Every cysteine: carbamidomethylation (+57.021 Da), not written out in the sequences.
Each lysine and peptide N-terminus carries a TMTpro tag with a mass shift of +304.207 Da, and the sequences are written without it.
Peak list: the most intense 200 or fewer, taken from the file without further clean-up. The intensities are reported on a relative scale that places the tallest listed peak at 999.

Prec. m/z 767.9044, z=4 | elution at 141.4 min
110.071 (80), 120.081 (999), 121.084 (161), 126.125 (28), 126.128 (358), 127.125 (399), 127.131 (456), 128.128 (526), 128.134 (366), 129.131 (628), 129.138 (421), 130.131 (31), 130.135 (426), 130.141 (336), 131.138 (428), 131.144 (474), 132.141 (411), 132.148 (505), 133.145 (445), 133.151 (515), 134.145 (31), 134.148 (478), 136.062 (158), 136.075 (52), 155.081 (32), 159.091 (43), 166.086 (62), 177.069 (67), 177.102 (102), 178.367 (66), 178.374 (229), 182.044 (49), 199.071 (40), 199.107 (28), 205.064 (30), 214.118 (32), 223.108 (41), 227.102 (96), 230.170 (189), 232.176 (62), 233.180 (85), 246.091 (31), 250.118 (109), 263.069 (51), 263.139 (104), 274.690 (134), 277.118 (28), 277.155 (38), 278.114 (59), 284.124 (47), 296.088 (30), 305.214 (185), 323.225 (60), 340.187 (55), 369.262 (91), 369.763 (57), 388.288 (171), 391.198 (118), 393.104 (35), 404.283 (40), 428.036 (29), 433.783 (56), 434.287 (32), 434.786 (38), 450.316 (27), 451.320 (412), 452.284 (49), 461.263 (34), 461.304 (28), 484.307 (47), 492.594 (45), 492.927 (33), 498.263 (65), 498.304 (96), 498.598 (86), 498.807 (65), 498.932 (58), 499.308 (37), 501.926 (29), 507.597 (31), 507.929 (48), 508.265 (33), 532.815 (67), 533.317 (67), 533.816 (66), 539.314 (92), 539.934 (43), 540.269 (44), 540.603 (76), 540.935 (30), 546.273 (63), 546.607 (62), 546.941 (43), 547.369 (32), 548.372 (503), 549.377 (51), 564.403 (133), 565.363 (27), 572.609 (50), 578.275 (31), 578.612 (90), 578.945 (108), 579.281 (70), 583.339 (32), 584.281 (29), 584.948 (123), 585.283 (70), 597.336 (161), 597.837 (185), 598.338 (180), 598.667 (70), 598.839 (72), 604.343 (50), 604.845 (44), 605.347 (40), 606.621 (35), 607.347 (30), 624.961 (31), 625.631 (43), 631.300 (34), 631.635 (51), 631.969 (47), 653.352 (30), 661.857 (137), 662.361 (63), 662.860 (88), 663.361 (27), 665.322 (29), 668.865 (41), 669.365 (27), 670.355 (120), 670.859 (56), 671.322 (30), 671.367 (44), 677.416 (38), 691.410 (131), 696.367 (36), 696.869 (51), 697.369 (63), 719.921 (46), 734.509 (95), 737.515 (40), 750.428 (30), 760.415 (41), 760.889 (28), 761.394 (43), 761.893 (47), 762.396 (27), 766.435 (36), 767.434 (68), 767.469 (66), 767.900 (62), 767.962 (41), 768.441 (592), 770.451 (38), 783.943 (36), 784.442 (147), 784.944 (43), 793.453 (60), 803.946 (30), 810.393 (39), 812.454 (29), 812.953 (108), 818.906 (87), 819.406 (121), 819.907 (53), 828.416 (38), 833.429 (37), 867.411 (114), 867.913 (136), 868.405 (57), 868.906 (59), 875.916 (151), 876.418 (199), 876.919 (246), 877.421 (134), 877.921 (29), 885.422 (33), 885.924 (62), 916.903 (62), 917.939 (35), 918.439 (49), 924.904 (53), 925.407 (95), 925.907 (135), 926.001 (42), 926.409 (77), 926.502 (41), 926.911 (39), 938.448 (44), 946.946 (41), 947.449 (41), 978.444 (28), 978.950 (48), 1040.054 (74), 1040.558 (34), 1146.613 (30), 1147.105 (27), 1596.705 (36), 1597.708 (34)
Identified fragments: imm F 120.081, imm F iso1 121.084, reporter ion 126.125, reporter ion 126.128, reporter ion 127.125, reporter ion 127.131, reporter ion 128.128, reporter ion 128.134, reporter ion 129.131, reporter ion 129.138, reporter ion 130.131, reporter ion 130.135, reporter ion 130.141, reporter ion 131.138, reporter ion 131.144, reporter ion 132.141, reporter ion 132.148, reporter ion 133.145, reporter ion 133.151, reporter ion 134.145, reporter ion 134.148, y2++ 274.690, internal EGP 284.124, tag ion 305.214, internal PEL 340.187, y1 451.320, b1 452.284, b2 539.314, y2 548.372, y2 iso1 549.377, b3 670.355, b7-H3PO4++ 691.410, b8-H3PO4++ 719.921, parent++++ 767.900, b9-H3PO4++ 784.442, b9-H3PO4++ iso1 784.944, y4 793.453, b10-H3PO4++ 812.953, b9++ 833.429, b12-H3PO4++ 926.001, b12-H3PO4++ iso1 926.502, b14-H3PO4++ 1040.054, b14-H3PO4++ iso1 1040.558, b16-H3PO4++ 1146.613
Plausible peptides:
  FSMPS(+79.97)LKGEGPELDVNMPK (99%)
Mods: phosphorylation on S5; Precursor error: -2.0 ppm; Source protein: AHNAK nucleoprotein (Ahnak, E9Q616); Protein positions: 1005-1023; Species: Mus musculus

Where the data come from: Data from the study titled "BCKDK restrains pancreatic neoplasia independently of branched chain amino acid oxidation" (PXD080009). Sampled organism(s): Mus musculus. Conditions of this sample: material: pancreas tissue; extract: phosphopeptide enrichment (Fe-NTA). Digestion of the proteins employed trypsin. The measurements used Orbitrap Fusion Lumos as the mass spectrometer and HCD for fragmentation.